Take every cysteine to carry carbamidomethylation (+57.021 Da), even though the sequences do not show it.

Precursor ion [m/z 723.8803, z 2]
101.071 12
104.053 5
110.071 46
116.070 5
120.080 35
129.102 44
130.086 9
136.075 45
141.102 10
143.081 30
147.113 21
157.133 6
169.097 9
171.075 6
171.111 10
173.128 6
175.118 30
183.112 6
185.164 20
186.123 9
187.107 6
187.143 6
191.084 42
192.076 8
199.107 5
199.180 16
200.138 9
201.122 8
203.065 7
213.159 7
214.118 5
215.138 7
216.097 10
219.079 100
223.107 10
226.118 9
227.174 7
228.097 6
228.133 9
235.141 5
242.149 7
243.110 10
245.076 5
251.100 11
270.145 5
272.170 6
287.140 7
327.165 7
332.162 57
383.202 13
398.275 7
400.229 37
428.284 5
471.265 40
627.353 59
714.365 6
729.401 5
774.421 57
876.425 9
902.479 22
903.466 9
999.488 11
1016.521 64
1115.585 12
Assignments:
m/z 175.12: y1 +R
m/z 400.23: y3 +PQ
m/z 471.27: y4 +A
m/z 627.35: y6 +GV
m/z 774.42: y7 +F
m/z 902.48: y8 +Q
m/z 1016.52: y9 +N
m/z 1115.59: y10 +V
m/z 219.08: b2 +SM
m/z 332.16: b3 +L
m/z 383.20: y3-NH3
m/z 999.49: y9-NH3
m/z 191.08: a2
m/z 141.10: internal AP-CO
m/z 169.10: internal AP
m/z 171.11: internal VA
m/z 185.16: internal LV-CO
m/z 186.12: internal VN-CO
m/z 213.16: internal LV
m/z 214.12: internal VN
m/z 226.12: internal PQ
m/z 228.13: internal GVA
m/z 101.07: immonium Q
m/z 104.05: immonium M
m/z 120.08: immonium F
Hits: {"SMLVNQFGVAPQR": 0.99}
Mass error: +0.8 ppm | Cleavages seen: 9 of 12 | Precursor neutral mass: 1445.746 Da | Order taken from the database: S1-M2, G8-V9, P11-Q12

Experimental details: Proteolysis was carried out with trypsin. The mass spectrometer was Q Exactive. Fragments with a clear isotope pattern were recalculated as singly charged ions.